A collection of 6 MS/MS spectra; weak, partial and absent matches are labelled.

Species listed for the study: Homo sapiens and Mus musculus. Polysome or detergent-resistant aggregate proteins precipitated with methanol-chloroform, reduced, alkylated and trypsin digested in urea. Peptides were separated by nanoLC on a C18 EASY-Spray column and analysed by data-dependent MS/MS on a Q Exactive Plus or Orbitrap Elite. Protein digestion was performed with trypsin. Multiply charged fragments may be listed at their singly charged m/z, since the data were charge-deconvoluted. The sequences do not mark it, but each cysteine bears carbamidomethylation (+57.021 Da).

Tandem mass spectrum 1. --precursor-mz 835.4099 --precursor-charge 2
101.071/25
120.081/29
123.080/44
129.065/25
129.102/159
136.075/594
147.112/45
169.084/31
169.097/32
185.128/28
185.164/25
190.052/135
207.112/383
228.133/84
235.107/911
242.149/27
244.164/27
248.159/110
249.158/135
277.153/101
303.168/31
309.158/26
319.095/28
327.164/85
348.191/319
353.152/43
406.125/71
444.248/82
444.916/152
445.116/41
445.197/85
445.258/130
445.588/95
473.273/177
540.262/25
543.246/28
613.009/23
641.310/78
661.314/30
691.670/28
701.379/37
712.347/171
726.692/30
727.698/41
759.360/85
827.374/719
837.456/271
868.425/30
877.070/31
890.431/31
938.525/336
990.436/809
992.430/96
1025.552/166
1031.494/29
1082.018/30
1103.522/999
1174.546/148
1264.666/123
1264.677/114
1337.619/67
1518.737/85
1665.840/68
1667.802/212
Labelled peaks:
  147.112 y1 +K
  248.159 y2 +T
  473.273 y4 +PQ
  938.525 y9
  1025.552 y10 +S
  1264.677 y13 +PAA
  190.052 b1 +(+42.01)-M(+15.99)
  319.095 b2 +E
  406.125 b3 +S
  129.102 y1-H2O
  101.071 imm(Q)
Peptide: (+42.01)-M(+15.99)ESPAASPPASLPQTK (strong, 90%)
Calculated mass: 1668.8029 Da | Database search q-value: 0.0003 | Measured neutral mass: 1668.805 Da

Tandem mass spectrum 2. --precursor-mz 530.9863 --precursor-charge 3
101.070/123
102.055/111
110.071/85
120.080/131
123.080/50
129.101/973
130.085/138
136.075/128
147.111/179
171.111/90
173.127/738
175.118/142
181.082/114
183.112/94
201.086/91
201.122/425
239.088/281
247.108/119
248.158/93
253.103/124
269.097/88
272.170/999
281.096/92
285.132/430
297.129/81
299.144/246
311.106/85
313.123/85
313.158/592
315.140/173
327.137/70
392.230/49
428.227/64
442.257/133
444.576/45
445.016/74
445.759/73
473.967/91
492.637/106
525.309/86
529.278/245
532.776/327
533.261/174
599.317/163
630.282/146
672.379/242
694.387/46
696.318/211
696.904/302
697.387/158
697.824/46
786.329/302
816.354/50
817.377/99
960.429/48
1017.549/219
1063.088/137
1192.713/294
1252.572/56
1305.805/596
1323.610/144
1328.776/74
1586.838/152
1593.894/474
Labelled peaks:
  175.118 y1 +R
  599.317 y5
  1192.713 y10
  1305.805 y11 +I
  525.309 parent-NH3+++
  110.071 imm(H)
Peptide: DGLIIRKPVTVHSR (strong, 90%)
Calculated mass: 1589.9366 Da | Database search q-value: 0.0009 | Measured neutral mass: 1589.937 Da

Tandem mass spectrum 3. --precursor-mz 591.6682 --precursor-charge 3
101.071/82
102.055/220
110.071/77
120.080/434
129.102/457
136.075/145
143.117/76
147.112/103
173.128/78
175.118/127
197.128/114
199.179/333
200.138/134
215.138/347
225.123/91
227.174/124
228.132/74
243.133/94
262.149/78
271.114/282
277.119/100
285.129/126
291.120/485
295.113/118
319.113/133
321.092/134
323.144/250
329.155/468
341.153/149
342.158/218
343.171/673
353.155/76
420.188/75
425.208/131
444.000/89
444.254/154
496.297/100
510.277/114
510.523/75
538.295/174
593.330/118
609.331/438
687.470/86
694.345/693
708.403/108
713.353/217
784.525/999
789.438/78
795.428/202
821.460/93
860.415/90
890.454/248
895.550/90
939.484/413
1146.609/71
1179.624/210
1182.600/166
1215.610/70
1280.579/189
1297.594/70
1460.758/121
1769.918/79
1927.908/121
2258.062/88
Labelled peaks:
  147.112 y1 +K
  687.470 y6
  784.525 y7 +P
  708.403 y13++
  713.353 b7
  860.415 b8 +F
  129.102 y1-H2O
  895.550 y8-H2O
  101.071 imm(Q)
  102.055 imm(E)
  120.080 imm(F)
Peptide: DNKQAGVFEPTIVKVK (strong, 90%)
Calculated mass: 1771.9832 Da | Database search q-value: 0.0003 | Measured neutral mass: 1771.983 Da

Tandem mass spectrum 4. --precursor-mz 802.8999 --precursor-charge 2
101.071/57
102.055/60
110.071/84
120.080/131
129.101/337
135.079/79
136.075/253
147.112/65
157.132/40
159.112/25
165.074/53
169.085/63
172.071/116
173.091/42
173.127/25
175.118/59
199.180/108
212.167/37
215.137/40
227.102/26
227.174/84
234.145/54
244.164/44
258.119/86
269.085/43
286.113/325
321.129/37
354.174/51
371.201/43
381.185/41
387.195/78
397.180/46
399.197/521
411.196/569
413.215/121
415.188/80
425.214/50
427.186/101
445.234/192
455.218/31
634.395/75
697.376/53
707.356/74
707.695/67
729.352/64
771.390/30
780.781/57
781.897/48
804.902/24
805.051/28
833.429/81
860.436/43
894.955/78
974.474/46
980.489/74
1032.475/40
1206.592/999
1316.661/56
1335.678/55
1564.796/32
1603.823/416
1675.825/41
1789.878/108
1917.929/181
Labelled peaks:
  147.112 y1 +K
  234.145 y2 +S
  833.429 y9
  980.489 y10 +F
  1206.592 y12 +PE
  172.071 b2 +NG
  286.113 b3 +N
  399.197 b4 +L
  129.101 y1-H2O
  269.085 b3-NH3
  381.185 b4-H2O
  258.119 a3
  371.201 a4
  102.055 imm(E)
  120.080 imm(F)
Peptide: NGNLPEFGDAIATASK (strong, 90%)
Calculated mass: 1603.7842 Da | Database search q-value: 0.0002 | Measured neutral mass: 1603.785 Da

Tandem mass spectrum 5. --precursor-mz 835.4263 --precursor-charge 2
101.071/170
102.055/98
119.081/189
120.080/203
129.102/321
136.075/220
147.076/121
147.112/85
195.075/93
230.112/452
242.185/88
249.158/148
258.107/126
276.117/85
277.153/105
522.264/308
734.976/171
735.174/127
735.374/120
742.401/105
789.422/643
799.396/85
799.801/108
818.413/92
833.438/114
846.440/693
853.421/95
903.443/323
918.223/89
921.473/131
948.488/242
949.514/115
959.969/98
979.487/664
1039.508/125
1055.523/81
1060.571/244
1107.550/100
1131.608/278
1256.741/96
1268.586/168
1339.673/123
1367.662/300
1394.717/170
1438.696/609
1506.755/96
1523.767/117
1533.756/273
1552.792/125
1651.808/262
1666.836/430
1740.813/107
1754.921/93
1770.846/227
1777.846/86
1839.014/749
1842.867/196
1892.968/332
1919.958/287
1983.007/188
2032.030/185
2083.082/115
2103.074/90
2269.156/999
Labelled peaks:
  147.076 y1 +Q
  276.117 y2 +E
  242.185 b2 +LK
  1394.717 b13
  1523.767 b14 +E
  258.107 y2-H2O
  101.071 imm(Q)
  102.055 imm(E)
Peptide: LKTPGVDAPSWLEEQ (weak, 60%)
Measured neutral mass: 1668.838 Da

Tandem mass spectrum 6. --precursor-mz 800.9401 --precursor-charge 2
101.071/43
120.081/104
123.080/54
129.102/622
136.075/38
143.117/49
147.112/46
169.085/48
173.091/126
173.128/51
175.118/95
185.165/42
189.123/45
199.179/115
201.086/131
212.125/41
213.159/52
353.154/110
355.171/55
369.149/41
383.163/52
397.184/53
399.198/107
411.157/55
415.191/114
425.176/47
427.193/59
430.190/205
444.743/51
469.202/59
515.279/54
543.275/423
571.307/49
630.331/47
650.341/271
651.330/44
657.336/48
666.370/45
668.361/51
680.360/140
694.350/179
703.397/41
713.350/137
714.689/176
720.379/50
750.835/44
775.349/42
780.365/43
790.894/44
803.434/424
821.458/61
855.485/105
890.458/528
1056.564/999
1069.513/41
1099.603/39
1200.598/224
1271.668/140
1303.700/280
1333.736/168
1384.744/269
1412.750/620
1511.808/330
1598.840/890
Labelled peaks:
  189.123 y2 +VA
  201.086 b2 +AE
  571.307 b5 +EKI
  855.485 b8 +KGV
  1200.598 b12
  650.341 b13++ +V
  1412.750 b14 +L
  1511.808 b15 +V
  173.091 a2
Peptide: AEEKIKGVGGACVLVA (strong, 90%)
Calculated mass: 1599.8654 Da | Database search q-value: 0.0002 | Measured neutral mass: 1599.866 Da